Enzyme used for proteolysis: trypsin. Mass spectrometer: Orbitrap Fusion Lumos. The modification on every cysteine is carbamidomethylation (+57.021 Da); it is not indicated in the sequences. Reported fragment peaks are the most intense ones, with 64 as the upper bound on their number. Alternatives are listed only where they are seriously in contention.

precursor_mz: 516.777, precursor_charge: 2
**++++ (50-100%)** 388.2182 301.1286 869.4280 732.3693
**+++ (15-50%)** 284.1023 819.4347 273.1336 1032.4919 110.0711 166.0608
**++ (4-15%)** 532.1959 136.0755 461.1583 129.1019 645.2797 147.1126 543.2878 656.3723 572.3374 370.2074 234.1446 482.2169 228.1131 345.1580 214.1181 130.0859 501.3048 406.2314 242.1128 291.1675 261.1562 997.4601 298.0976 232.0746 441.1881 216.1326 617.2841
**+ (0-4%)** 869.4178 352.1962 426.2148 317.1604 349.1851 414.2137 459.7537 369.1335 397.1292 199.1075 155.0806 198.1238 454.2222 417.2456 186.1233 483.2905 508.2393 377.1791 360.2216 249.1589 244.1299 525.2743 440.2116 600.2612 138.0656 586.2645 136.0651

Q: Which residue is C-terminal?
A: That is lysine (K).

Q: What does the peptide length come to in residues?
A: 10 residues long.

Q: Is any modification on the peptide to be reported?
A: Modifications to report: none.

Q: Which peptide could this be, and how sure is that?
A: GGVYLHTSAK
Reliability: very strong

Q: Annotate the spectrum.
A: 147.1126 y1 | 406.2314 y4 | 543.2878 y5 | 656.3723 y6 | 819.4347 y7 | 459.7537 y8++ | 214.1181 b3 | 377.1791 b4 | 129.1019 y1-H2O | 130.0859 y1-NH3 | 388.2182 y4-H2O | 525.2743 y5-H2O | 186.1233 a3 | 349.1851 a4 | 352.1962 internal LHT | 414.2137 internal YLH | 110.0711 imm H | 136.0755 imm Y

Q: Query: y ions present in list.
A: y1, y4, y5, y6, y7 and y8.